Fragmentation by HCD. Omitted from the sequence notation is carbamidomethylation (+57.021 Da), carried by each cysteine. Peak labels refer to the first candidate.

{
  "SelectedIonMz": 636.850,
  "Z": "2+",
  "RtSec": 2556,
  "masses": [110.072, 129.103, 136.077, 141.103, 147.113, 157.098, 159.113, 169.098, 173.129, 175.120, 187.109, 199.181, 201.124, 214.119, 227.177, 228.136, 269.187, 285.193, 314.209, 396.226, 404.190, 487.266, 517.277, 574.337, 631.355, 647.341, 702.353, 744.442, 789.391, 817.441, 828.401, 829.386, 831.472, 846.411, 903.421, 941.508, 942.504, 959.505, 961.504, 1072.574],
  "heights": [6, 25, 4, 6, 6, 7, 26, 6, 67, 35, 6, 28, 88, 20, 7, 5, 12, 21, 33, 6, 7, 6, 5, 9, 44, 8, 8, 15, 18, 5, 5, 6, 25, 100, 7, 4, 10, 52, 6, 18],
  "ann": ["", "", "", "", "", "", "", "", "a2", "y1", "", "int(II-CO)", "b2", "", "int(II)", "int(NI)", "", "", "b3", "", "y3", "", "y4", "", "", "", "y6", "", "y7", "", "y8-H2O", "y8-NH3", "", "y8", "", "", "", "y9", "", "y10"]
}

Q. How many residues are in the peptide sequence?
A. 12 residues.

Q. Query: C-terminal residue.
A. R (arginine).

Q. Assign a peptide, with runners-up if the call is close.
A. TVIIGSANINDR
Certainty: 99%

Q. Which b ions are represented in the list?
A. b2 and b3.